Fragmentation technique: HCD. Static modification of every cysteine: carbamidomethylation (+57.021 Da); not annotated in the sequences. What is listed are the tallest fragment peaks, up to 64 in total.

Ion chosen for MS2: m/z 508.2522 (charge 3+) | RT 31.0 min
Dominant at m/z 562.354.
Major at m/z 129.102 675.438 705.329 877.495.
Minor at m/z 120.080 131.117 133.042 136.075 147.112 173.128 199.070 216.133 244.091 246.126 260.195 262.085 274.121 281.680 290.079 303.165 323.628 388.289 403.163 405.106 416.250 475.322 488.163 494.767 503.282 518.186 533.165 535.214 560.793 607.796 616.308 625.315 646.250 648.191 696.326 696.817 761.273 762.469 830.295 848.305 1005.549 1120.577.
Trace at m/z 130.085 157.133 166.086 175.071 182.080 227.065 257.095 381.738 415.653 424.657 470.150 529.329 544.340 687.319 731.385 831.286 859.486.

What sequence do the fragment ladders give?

The precursor m/z of 508.2522 at charge 3+ translates to a neutral mass of 1521.735 Da.

Beginning at water plus a proton (19.018), read the y ions from the C-terminus:
y1 147.112: +128.094 = K
y2 260.195: +113.083 = L/I
y3 388.289: +128.094 = K
y4 475.322: +87.033 = S
y5 562.354: +87.032 = S
y6 675.438: +113.084 = L/I
y7 762.469: +87.031 = S
y8 877.495: +115.026 = D
y9 1005.549: +128.054 = Q
y10 1120.577: +115.028 = possibly D
Spacing between the final y ion and MH+: 402.17 = an open gap

b series from the N-terminal end, starting value H+ (1.007):
b2 274.121: +273.114 = possibly C(+57.02) + L/I, or S + W
b3 403.163: +129.042 = E
b4 518.186: +115.023 = possibly D
b5 646.250: +128.064 = Q
b6 761.273: +115.023 = D
b7 848.305: +87.032 = S

Result: [273.114 Da]E[115.023 Da]QDSLSSKLK, incomplete where a mass is shown. Read L as L or I.

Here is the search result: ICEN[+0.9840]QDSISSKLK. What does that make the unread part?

273.114 = IC[+57.0215] (calculated 273.115)
115.023 = N[+0.9840] (calculated 115.027)
The whole peptide comes to 1521.734 Da, against 1521.735 measured.

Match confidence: firm
Annotated peaks:
147.112  y1
260.195  y2
388.289  y3
475.322  y4
562.354  y5
281.680  y5(2+)
675.438  y6
762.469  y7
381.738  y7(2+)
877.495  y8
1005.549  y9
503.282  y9(2+)
1120.577  y10
560.793  y10(2+)
625.315  y11(2+)
705.329  y12(2+)
274.121  b2
403.163  b3
518.186  b4
646.250  b5
761.273  b6
848.305  b7
129.102  y1-H2O
130.085  y1-NH3
544.340  y5-H2O
859.486  y8-H2O
494.767  y9-NH3(2+)
616.308  y11-H2O(2+)
696.326  y12-H2O(2+)
696.817  y12-NH3(2+)
830.295  b7-H2O
831.286  b7-NH3
246.126  a2
175.071  int SS
216.133  int SK
244.091  int N[+0.9840]Q
262.085  int CE-CO
290.079  int CE
303.165  int SSK
405.106  int CEN[+0.9840]
416.250  int ISSK
488.163  int EN[+0.9840]QD
533.165  int CEN[+0.9840]Q
133.042  C(cam) immonium